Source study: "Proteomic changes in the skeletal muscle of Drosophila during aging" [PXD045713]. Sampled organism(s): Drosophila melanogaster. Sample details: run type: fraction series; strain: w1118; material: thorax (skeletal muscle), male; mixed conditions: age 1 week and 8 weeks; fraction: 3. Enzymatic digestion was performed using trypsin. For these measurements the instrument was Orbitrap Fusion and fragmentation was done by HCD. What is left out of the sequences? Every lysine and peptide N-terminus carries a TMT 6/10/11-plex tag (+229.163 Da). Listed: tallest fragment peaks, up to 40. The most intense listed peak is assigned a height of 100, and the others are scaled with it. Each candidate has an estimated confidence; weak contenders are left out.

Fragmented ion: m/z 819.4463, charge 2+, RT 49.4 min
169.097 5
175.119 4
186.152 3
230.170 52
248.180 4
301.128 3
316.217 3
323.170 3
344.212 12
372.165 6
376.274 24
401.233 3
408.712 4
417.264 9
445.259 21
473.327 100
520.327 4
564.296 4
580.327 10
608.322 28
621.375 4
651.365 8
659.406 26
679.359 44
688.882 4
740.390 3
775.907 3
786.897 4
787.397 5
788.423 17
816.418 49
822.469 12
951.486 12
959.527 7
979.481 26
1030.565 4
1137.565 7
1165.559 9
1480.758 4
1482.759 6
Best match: NTYAHYWPK
Posterior probability: 99%
Monoisotopic mass: 1636.8768 Da; Precursor error: +0.8 ppm; Matched intensity: 89%; Cleavages seen: 8 of 8; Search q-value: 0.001; Order not fixed by the main ion series: none
Fragment annotation:
169.097 5 none
175.119 4 none
186.152 3 none
230.170 52 whole tag
248.180 4 none
301.128 3 HY internal
316.217 3 a1
323.170 3 none
344.212 12 b1
372.165 6 YAH internal
376.274 24 y1
401.233 3 none
408.712 4 b5^2
417.264 9 a2
445.259 21 b2
473.327 100 y2
520.327 4 none
564.296 4 none
580.327 10 a3
608.322 28 b3
621.375 4 none
651.365 8 a4
659.406 26 y3
679.359 44 b4
688.882 4 none
740.390 3 none
775.907 3 none
786.897 4 none
787.397 5 none
788.423 17 a5
816.418 49 b5
822.469 12 y4
951.486 12 a6
959.527 7 y5
979.481 26 b6
1030.565 4 y6
1137.565 7 a7
1165.559 9 b7
1480.758 4 none
1482.759 6 none